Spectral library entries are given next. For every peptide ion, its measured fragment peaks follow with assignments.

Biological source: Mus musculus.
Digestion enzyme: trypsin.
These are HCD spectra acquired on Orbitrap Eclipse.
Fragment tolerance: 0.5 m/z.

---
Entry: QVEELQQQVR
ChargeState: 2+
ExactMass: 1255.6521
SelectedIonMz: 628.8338
peak_list:
  619.94: 100  # precursor-H2O++
  1029.63: 62  # y8
  658.29: 42  # y5
  788.40: 33
  771.46: 30  # y6
  530.33: 27  # y4
  900.49: 26  # y7
  200.14: 22  # a2
  610.87: 21
  177.07: 19
  1052.48: 19
  469.22: 19  # b4-NH3
  563.29: 17
  242.09: 16
  183.11: 16
  965.43: 16  # b8-H2O
  916.44: 14
  877.30: 14
  464.15: 12
  228.14: 12  # b2
  612.01: 11
  878.44: 11
  259.05: 10
  205.14: 10
  641.08: 10
  402.24: 10  # y3
  663.30: 10
  1051.55: 10
  733.29: 10
  562.20: 9
  564.30: 9
  313.18: 9
  821.33: 8
  210.15: 8  # b2-H2O
  662.39: 8
  182.17: 8
  340.15: 8  # b3-NH3
  211.04: 8
  341.21: 8
  820.45: 8
  661.36: 8
  274.16: 7  # y2
  964.37: 7
  734.43: 7
  482.04: 7
  187.12: 7
  732.31: 7
  339.09: 7  # b3-H2O
  299.10: 7
  992.28: 7
  463.19: 7
  659.12: 7  # y5 isotope
  175.35: 6
  372.12: 6
  241.12: 6
  508.13: 6
  754.22: 6
  386.26: 6  # y6++
  1015.49: 6
  472.26: 5
  966.34: 5  # b8-H2O isotope
  881.14: 5
  354.20: 5
  377.52: 5
Certainty: near certain, 99%

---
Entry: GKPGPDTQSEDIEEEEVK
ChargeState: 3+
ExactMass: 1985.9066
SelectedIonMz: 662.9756
peak_list:
  762.31: 100  # y6
  990.41: 69  # y8
  599.45: 59
  186.20: 44  # b2
  645.97: 43
  645.21: 43
  901.51: 42  # y16++
  633.41: 40  # y5
  514.30: 33
  781.55: 33  # b8
  927.30: 31
  763.41: 30
  653.59: 28
  875.33: 25  # y7
  997.45: 25  # b10
  556.79: 25  # b11++
  613.90: 24
  499.19: 22  # b10++
  201.16: 22
  850.55: 21
  892.31: 20
  849.30: 20
  991.37: 19  # y8 isotope
  299.19: 18
  216.32: 18
  243.16: 18
  596.34: 17
  475.00: 16
  246.12: 16  # y2
  744.43: 16
  812.29: 16
  442.37: 15
  459.82: 14
  504.69: 14
  375.20: 14  # y3
  496.27: 14
  367.10: 13
  590.69: 13
  679.23: 13
  458.18: 13
  347.23: 13
  631.50: 13
  635.23: 12
  187.01: 12
  647.57: 12
  577.86: 12
  229.00: 12
  515.50: 12
  876.57: 12
  562.26: 12
  591.99: 12
  438.26: 12
  497.15: 11
  413.21: 11
  736.74: 11
  517.17: 11
  745.20: 11
  639.73: 11
  869.42: 11
  625.24: 11
  340.00: 11
  365.11: 11
  552.11: 11
  620.11: 11
Certainty: near certain, 99%

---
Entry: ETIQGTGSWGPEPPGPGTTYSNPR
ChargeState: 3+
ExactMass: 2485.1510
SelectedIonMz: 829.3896
peak_list:
  622.25: 100  # y12++ or b12++
  622.92: 84
  499.14: 29
  336.13: 29
  612.33: 14  # b6-H2O
  573.74: 14  # y11++
  992.54: 11  # y9
  613.34: 11
  218.19: 10
  242.14: 9
  497.03: 8  # y9++
  331.27: 8
  584.27: 8
  1049.47: 7  # y10
  270.23: 7
  999.50: 7
  764.48: 7
  471.18: 6
  942.35: 6
  772.07: 6
  244.10: 5
  201.15: 5
  895.40: 5  # y8
  213.11: 5  # b2-H2O
  404.24: 5
  272.05: 5  # y2
  727.27: 5
  811.21: 4
  812.13: 4
  227.14: 4
  738.31: 4
  924.37: 4
  564.99: 4
  252.09: 4
  324.17: 4
  443.27: 4
  567.18: 4
  472.28: 4
  737.38: 4  # y6
  763.81: 4  # y15++
  621.84: 4
  772.87: 4
  981.29: 4
  780.20: 4
  574.45: 4
  636.49: 4
  500.70: 4
  949.21: 4
  820.25: 4
  473.24: 4
  231.08: 3  # b2
  900.43: 3  # y17++
  525.70: 3
  200.13: 3
  326.23: 3
  185.08: 3
  745.28: 3
  313.17: 3
  314.13: 3
  518.11: 3
  596.06: 3
  277.14: 3
  960.40: 3  # b9
  735.90: 3
Certainty: near certain, 99%

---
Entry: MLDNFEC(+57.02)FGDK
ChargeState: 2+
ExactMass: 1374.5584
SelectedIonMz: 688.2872
peak_list:
  217.14: 100  # a2
  732.36: 66  # b6-H2O
  734.26: 61
  733.29: 38  # b6-H2O isotope
  218.13: 34
  1047.62: 32
  1048.52: 32
  201.15: 32
  755.22: 32  # y6
  903.25: 29
  667.22: 28
  245.11: 28  # b2
  680.10: 26
  1017.41: 26
  389.40: 25
  756.45: 25
  535.18: 25
  226.05: 23
  202.20: 23
  466.32: 22  # y4
  187.10: 22
  859.10: 22
  627.36: 21
  789.47: 21
  366.56: 20
  746.41: 20
  846.51: 20
  1016.45: 20  # y8
  191.02: 19
  882.57: 19
  185.18: 18
  882.01: 18
  747.41: 18
  604.28: 16  # b5-NH3
  515.00: 16
  851.29: 15
  983.17: 15
  925.41: 15
  198.18: 14
  632.21: 14
  988.59: 14
  626.27: 14  # y5
  635.11: 14
  485.98: 14
  902.27: 14  # y7
  790.22: 14
  574.01: 14
  444.26: 13
  219.08: 13
  319.18: 13  # y3
  881.23: 13
  718.52: 13
  319.88: 13
  579.69: 13
  1018.37: 13
  395.19: 13
  440.16: 12
  1065.44: 12
  517.24: 12
  960.39: 12
  811.29: 12
  500.27: 12
  367.19: 12
  593.86: 12
Certainty: near certain, 99%

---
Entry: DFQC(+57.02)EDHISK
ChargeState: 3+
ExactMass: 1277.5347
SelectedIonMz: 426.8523
peak_list:
  739.56: 100
  638.38: 71
  235.15: 35  # a2
  187.14: 29
  500.22: 28  # y8-NH3++ or y8-H2O++
  234.19: 23  # y2
  215.13: 16
  491.22: 15
  639.64: 14
  276.11: 13  # b4++
  363.31: 11  # a3
  345.18: 11
  258.14: 10
  715.35: 9
  249.23: 8
  474.15: 8
  575.49: 8
  405.19: 7
  749.39: 7
  417.88: 7
  444.80: 7
  559.32: 6
  704.34: 6
  201.11: 6
  217.08: 6
  473.11: 6
  377.19: 6
  721.40: 6
  484.48: 5
  653.24: 5
  355.80: 5
  440.23: 5
  263.07: 5  # b2
  506.30: 5
  633.31: 5
  236.07: 5
  753.32: 5
  216.09: 5
  492.16: 5
  435.89: 4
  327.03: 4
  652.18: 4
  391.18: 4  # b3
  250.14: 4
  462.25: 4
  347.19: 4  # y3
  275.17: 4
  409.26: 4
  626.25: 4
  259.04: 4
  515.31: 4
  319.69: 4
  728.41: 3  # y6
  502.20: 3
  245.07: 3
  221.05: 3
  803.36: 3
  624.18: 3
  624.96: 3
  277.06: 3
  199.10: 3
  272.09: 3
  577.06: 3
  331.05: 3
Certainty: near certain, 98%

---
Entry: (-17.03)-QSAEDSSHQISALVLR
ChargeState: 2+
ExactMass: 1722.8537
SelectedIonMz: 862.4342
peak_list:
  853.53: 100  # precursor-H2O++
  454.19: 83
  899.50: 72  # y8
  272.16: 70
  201.02: 56
  1009.57: 46
  658.37: 45  # y6
  771.48: 44  # y7
  385.18: 44
  242.09: 42  # a3
  1036.60: 39  # y9
  953.33: 37  # b9
  472.35: 36
  571.41: 34  # y5
  807.33: 33  # y15++ or b8-H2O
  329.15: 32
  518.89: 31  # y9++
  845.21: 30
  605.72: 30
  567.19: 30
  663.02: 29
  278.04: 28
  844.34: 28
  606.85: 27
  600.18: 27
  655.05: 27
  261.15: 26
  585.30: 26
  357.18: 24
  727.85: 22  # y13++
  501.38: 22
  387.14: 22  # y3
  514.47: 22
  1066.42: 21  # b10
  715.41: 21
  510.84: 20
  1008.88: 20
  762.47: 20
  260.06: 20
  978.63: 20
  645.71: 19
  367.03: 19
  718.89: 19  # b14++ or y13-H2O++
  314.11: 19
  873.42: 19
  490.11: 19
  300.06: 19
  513.91: 19
  500.50: 18
  399.21: 18  # b4
  900.27: 18
  712.16: 18
  185.10: 17
  360.94: 17
  797.25: 17  # a8
  359.07: 17
  825.30: 17  # b8
  991.96: 17
  418.07: 17
  444.42: 17
  582.52: 16
  990.36: 16
  547.03: 16
  341.01: 16
Certainty: near certain, 99%